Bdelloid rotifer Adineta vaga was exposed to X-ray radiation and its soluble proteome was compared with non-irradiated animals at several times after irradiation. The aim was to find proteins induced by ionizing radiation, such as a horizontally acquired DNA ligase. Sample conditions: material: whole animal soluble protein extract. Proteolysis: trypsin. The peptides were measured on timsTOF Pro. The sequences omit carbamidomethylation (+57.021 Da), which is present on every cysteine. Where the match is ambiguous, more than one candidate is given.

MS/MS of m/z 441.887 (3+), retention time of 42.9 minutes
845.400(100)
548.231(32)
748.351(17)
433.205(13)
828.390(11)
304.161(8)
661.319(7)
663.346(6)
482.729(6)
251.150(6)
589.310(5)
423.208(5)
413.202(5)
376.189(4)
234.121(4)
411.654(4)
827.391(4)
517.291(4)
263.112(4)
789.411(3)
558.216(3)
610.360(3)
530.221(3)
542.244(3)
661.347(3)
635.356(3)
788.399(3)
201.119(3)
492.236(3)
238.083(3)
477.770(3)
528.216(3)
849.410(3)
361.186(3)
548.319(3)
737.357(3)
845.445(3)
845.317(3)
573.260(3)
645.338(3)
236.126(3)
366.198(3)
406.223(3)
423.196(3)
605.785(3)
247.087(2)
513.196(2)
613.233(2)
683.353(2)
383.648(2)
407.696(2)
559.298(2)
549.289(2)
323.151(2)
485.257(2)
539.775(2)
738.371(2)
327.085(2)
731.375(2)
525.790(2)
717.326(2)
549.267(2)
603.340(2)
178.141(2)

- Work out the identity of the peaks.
  251.150 is LH internal, 304.161 is y2, 413.202 is PSID internal, 423.208 is y7++, 433.205 is y3, 482.729 is y8-H2O++, 530.221 is y4-H2O, 542.244 is PSIDE internal, 548.231 is y4, 635.356 is a6, 645.338 is b6-H2O, 661.319 is y5, 663.346 is b6, 748.351 is y6, 827.391 is y7-H2O, 845.400 is y7

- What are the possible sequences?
  DLLHPSIDEER
Probability correct: 90%

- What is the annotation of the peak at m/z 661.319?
  At m/z 661.319 the ion is y5, which denotes the last 5 residues (IDEER), charge 1+.

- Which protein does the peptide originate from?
  40S ribosomal protein S27 (BJG266_LOCUS34108, A0A815T3V3, Adineta steineri), residues 6 to 16.

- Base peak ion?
  m/z 845.400 is identified as y7, representing the last 7 residues (PSIDEER), charge 1+.